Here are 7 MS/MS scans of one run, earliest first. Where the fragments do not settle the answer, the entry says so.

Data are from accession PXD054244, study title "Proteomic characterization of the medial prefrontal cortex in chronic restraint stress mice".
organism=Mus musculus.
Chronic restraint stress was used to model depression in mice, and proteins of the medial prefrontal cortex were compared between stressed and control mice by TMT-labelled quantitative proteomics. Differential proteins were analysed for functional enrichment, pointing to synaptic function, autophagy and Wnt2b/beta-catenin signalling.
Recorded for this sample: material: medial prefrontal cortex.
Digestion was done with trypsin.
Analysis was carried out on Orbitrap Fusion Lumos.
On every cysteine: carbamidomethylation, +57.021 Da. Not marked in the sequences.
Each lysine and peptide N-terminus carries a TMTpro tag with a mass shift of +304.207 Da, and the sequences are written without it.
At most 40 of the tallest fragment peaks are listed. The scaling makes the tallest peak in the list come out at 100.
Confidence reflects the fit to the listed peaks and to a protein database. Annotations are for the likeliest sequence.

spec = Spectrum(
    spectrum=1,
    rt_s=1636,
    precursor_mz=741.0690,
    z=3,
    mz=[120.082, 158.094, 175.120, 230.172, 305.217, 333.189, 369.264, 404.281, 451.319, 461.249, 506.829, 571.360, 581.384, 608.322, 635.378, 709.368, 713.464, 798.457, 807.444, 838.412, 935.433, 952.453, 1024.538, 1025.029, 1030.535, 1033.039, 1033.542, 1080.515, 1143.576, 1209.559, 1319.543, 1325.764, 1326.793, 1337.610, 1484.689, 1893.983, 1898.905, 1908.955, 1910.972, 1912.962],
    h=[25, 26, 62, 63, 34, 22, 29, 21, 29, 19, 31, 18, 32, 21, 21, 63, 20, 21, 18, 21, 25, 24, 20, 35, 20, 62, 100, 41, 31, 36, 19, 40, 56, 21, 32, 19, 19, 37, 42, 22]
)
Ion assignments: 175.120 = y(1) +R, 333.189 = y(3) +AS, 461.249 = y(4) +Q, 608.322 = y(5) +F, 709.368 = y(6) +T, 838.412 = y(7) +E, 952.453 = y(8) +N, 1080.515 = y(9) +Q, 1209.559 = y(10) +E, 1337.610 = y(11) +Q, 1484.689 = y(12) +F, 369.264 = b(1)++ +K, 506.829 = b(3)++ +FQ, 635.378 = b(5)++ +EQ, 807.444 = b(8)++ +NET, 158.094 = y(1)-NH3, 935.433 = y(8)-NH3, 120.082 = imm. F, 305.217 = intact tag
Possible sequences:
#1 KFQEQNETFQASR - firm, 99%
Modified residues: only the fixed ones
Formula: C85[13C]14H155N23[15N]4O30

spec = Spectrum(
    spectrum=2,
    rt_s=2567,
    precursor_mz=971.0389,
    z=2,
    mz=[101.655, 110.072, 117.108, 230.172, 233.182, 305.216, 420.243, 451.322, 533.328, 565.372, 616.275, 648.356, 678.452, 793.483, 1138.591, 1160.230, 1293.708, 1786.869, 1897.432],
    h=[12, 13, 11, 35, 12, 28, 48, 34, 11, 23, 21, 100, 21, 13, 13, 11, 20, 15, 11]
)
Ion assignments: 451.322 = y(1) +K, 565.372 = y(2) +N, 678.452 = y(3) +L, 793.483 = y(4) +D, 1293.708 = y(9), 420.243 = b(1) +D, 533.328 = b(2) +I, 648.356 = b(3) +D, 616.275 = internal PGAFQD, 305.216 = intact tag
Possible sequences:
#1 DIDPGAFQDLNK - firm, 99%
Modified residues: only the fixed ones
Formula: C74[13C]14H139N17[15N]4O27

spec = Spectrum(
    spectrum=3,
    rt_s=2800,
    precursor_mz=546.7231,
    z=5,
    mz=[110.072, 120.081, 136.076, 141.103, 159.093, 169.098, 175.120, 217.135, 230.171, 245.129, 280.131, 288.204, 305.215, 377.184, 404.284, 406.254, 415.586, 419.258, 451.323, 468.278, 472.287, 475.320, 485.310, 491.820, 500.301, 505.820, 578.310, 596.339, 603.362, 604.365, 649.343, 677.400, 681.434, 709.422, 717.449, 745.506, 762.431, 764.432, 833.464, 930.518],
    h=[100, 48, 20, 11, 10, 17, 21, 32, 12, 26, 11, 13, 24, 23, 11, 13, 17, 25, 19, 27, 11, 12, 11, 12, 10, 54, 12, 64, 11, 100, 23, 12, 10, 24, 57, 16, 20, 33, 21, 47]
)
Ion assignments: 175.120 = y(1) +R, 288.204 = y(2) +L, 677.400 = y(5) +LFE, 764.432 = y(6) +S, 505.820 = b(3)++ +WSK, 415.586 = b(5)+++ +PH, 472.287 = b(7)+++ +VA, 110.072 = imm. H, 120.081 = imm. F, 159.093 = imm. W, 305.215 = intact tag
Possible sequences:
#1 WSKPHVATLSLHSLFELR - good, 90%
Modified residues: only the fixed ones
Formula: C115[13C]14H203N29[15N]4O31

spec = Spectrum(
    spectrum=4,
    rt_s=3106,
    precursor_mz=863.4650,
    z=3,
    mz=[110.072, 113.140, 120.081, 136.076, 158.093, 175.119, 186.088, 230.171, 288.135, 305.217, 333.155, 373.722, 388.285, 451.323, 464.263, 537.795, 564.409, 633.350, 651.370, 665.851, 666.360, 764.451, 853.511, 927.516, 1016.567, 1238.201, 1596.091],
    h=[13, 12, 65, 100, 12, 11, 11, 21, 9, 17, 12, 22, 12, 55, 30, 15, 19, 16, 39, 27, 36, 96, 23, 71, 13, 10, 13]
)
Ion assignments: 451.323 = y(1) +K, 564.409 = y(2) +L, 853.511 = y(5) +SDS, 1016.567 = y(6) +Y, 651.370 = b(4), 764.451 = b(5) +L, 927.516 = b(6) +Y, 633.350 = b(4)-H2O, 158.093 = internal AN-CO, 186.088 = internal AN, 333.155 = internal FAN, 120.081 = imm. F, 136.076 = imm. Y, 305.217 = intact tag
Possible sequences:
#1 SSATLYFANAELYSDSLK - good, 90%
Modified residues: only the fixed ones
Formula: C105[13C]14H184N22[15N]4O37

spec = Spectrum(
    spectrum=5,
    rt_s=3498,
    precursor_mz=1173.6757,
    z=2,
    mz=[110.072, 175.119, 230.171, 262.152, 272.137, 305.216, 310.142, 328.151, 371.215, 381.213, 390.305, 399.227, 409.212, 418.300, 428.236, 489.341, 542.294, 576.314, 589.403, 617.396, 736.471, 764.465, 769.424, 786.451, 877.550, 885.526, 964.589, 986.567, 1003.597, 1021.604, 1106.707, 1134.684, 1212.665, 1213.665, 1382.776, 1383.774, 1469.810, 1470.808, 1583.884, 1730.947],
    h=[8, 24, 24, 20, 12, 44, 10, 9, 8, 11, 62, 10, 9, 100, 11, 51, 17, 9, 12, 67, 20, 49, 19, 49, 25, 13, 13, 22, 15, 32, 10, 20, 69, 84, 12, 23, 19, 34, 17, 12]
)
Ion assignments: 175.119 = y(1) +R, 576.314 = y(5), 786.451 = y(7) +PL, 885.526 = y(8) +V, 986.567 = y(9) +T, 1212.665 = y(11) +PE, 1382.776 = y(13) +GI, 1469.810 = y(14) +S, 418.300 = b(1) +I, 489.341 = b(2) +A, 617.396 = b(3) +Q, 764.465 = b(4) +F, 877.550 = b(5) +L, 964.589 = b(6) +S, 1021.604 = b(7) +G, 1134.684 = b(8) +I, 272.137 = y(2)-NH3, 769.424 = y(7)-NH3, 1003.597 = b(7)-H2O, 390.305 = a(1), 589.403 = a(3), 736.471 = a(4), 310.142 = internal PET-H2O, 328.151 = internal PET, 399.227 = internal PLST, 305.216 = intact tag, 1213.665 = y(11) 13C
Possible sequences:
#1 IAQFLSGIPETVPLSTVNR - firm, 99%
Modified residues: only the fixed ones
Formula: C100[13C]7H177N25[15N]2O31

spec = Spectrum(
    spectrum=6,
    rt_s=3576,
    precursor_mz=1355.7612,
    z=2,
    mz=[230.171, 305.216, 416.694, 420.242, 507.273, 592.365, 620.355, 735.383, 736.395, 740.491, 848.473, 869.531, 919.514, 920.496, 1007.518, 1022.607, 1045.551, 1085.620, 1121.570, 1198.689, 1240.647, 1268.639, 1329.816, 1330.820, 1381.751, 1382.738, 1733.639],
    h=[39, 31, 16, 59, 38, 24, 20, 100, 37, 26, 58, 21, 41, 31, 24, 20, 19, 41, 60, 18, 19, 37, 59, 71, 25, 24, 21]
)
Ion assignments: 1022.607 = y(6), 1329.816 = y(9) +PPI, 420.242 = b(1) +D, 507.273 = b(2) +S, 620.355 = b(3) +L, 735.383 = b(4) +D, 848.473 = b(5) +L, 919.514 = b(6) +A, 1121.570 = b(8) +SD, 1268.639 = b(9) +F, 592.365 = a(3), 1240.647 = a(9), 305.216 = intact tag, 1330.820 = y(9) 13C
Possible sequences:
#1 DSLDLASDFLPPIKETDLL - firm, 99%
Modified residues: only the fixed ones
Formula: C111[13C]14H202N22[15N]4O39

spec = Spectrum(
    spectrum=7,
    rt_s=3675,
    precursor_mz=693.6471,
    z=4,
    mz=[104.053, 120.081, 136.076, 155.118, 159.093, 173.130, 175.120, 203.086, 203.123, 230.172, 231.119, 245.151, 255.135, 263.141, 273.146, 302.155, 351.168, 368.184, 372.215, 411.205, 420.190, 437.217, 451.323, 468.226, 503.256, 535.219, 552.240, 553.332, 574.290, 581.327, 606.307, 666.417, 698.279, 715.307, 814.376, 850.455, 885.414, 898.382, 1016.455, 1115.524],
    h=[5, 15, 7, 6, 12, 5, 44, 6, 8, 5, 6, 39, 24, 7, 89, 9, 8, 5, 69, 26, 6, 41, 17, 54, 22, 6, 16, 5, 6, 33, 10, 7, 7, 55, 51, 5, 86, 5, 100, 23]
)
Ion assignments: 451.323 = y(1) +K, 606.307 = b(3) +ADD, 120.081 = imm. F
Possible sequences:
#1 ADDITSLVADTTLLVHFFGK - tentative, 45%
#2 EMATKYNIPYIETSAK - speculative, 5%
Different peptides fit this precursor.